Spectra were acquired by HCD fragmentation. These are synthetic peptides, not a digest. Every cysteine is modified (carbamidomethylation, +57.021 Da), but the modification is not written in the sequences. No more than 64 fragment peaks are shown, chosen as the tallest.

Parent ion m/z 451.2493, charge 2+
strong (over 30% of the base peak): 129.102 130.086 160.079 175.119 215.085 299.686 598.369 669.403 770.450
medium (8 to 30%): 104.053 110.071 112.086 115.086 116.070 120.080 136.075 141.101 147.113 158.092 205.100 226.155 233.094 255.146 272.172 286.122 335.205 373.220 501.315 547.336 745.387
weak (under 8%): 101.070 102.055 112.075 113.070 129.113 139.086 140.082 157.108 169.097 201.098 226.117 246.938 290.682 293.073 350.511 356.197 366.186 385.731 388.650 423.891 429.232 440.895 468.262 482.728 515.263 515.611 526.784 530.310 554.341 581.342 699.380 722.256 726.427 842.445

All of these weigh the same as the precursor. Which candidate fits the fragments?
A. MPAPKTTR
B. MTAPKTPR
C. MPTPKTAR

MTAPKTPR (B).

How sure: secure
Peak labels: {"imm M": 104.053, "imm R-17": 112.086, "imm R": 129.113, "int AP-28": 141.101, "y1-18": 157.108, "y1-17": 158.092, "int AP": 169.097, "y1": 175.119, "a2": 205.100, "b2-18": 215.085, "int PK": 226.155, "b2": 233.094, "y2-17": 255.146, "y2": 272.172, "b3-18": 286.122, "y5-18^2+": 290.682, "y5^2+": 299.686, "y6^2+": 335.205, "y3-17": 356.197, "y3": 373.220, "y7^2+": 385.731, "y4": 501.315, "y5-17": 581.342, "y5": 598.369, "y6": 669.403, "y7": 770.450}